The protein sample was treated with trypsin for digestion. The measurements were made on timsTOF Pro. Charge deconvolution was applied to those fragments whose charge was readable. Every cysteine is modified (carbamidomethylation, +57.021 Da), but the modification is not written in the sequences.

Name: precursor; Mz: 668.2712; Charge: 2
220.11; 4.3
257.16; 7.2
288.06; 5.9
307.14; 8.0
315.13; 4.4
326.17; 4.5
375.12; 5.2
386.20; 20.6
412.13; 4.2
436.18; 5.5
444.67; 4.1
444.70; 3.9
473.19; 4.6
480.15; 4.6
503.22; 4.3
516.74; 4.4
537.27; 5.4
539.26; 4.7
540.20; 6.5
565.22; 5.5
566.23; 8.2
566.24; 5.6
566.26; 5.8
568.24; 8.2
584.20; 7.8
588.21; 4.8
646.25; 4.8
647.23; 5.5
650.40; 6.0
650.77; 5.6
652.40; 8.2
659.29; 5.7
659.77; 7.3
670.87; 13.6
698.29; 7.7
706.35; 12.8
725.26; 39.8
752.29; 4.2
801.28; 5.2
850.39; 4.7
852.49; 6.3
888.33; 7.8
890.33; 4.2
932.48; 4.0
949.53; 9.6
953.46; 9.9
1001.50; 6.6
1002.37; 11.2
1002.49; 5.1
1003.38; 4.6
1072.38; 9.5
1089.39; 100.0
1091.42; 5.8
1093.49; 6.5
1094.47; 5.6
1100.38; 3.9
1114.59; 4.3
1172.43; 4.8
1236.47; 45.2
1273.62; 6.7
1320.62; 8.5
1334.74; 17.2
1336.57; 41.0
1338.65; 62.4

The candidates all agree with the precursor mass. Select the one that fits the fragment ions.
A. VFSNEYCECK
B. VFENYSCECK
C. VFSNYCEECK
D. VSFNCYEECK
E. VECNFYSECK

The answer is C, VFSNYCEECK.

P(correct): 99%
Interpreted peaks: 307.14 y2 | 436.18 y3 | 565.22 y4 | 725.26 y5 | 888.33 y6 | 444.67 y6^2+ | 1002.37 y7 | 1089.39 y8 | 1236.47 y9 | 1072.38 y8-NH3